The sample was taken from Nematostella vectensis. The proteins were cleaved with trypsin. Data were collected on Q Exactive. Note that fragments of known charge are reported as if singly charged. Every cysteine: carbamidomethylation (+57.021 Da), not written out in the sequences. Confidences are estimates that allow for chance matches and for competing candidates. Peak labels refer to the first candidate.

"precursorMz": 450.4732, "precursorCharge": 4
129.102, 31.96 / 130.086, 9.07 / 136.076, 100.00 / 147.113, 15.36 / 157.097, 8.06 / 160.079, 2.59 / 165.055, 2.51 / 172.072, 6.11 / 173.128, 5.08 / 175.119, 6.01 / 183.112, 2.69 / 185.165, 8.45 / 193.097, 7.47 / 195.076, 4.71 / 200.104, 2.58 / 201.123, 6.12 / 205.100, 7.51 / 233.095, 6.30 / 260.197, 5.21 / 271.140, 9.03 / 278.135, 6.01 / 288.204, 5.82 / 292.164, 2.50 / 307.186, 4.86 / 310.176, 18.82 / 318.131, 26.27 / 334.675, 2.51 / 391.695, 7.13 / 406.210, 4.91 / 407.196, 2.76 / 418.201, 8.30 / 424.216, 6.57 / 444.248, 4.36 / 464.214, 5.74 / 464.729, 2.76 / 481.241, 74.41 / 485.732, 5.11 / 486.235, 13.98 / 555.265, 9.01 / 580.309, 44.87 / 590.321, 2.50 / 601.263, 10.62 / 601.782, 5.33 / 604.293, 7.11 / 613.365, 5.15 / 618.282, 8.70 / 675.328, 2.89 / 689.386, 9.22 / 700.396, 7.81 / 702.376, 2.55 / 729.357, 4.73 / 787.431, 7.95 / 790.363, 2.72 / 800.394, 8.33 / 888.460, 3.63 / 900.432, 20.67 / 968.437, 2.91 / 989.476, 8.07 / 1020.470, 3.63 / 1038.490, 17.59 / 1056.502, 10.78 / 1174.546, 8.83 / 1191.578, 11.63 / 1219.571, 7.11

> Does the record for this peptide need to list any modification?
Negative.

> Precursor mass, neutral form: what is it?
Evaluating 4 × (m/z − 1.00728) gives 1797.864 Da.

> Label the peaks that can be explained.
129.102 y(1)-H2O+; 130.086 y(1)-NH3+; 136.076 imm(Y); 147.113 y(1)+; 157.097 int(VG); 172.072 int(GN); 200.104 int(AQ); 271.140 int(AAQ); 292.164 y(2)-H2O+; 310.176 y(2)+; 391.695 b(7)-H2O++; 406.210 y(3)-H2O+; 407.196 b(11)+++; 424.216 y(3)+; 464.214 y(4)-NH3+; 464.729 y(8)++; 481.241 y(4)+; 486.235 b(4)+; 580.309 y(5)+; 601.263 b(5)+; 601.782 b(11)-NH3++; 729.357 b(6)+; 800.394 b(7)+; 1038.490 b(10)-H2O+; 1056.502 b(10)+; 1191.578 a(11)+; 1219.571 b(11)+

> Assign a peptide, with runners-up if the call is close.
VDRDDKAAQGYVGNYK [very high]